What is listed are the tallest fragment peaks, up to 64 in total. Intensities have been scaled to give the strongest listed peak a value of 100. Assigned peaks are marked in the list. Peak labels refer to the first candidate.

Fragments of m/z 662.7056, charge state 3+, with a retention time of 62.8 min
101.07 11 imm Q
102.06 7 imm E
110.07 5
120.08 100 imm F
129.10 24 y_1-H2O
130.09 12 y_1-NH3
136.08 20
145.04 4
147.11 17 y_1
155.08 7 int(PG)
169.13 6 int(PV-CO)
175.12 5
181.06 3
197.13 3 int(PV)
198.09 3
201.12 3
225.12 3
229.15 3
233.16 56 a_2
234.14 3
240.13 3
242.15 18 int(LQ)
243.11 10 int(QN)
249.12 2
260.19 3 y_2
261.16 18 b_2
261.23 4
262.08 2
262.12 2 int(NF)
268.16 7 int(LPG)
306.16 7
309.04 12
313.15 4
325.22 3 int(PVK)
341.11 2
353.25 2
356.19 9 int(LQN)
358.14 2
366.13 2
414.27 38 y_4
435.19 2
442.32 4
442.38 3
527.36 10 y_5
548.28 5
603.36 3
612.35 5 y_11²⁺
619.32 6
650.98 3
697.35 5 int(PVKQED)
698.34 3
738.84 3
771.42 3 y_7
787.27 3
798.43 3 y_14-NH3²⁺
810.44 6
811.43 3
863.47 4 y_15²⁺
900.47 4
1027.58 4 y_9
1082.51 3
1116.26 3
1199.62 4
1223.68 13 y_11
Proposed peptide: IFLQNFPVKQEDLPGLK, probability 99%
Modifications: none
Calculated monoisotopic mass: 1985.0986 Da
Precursor error: -1.8 ppm
Share of listed intensity explained: 72%
From protein: Acyl carrier protein (HMPREF9195_01874, A0AA87TEF5)
Protein positions: 10-26

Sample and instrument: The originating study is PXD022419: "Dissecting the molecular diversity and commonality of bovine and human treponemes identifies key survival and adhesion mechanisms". Conditions of this sample: material: cell pellet. Cleavage enzyme: trypsin. The mass spectrometer used for acquisition was Q Exactive.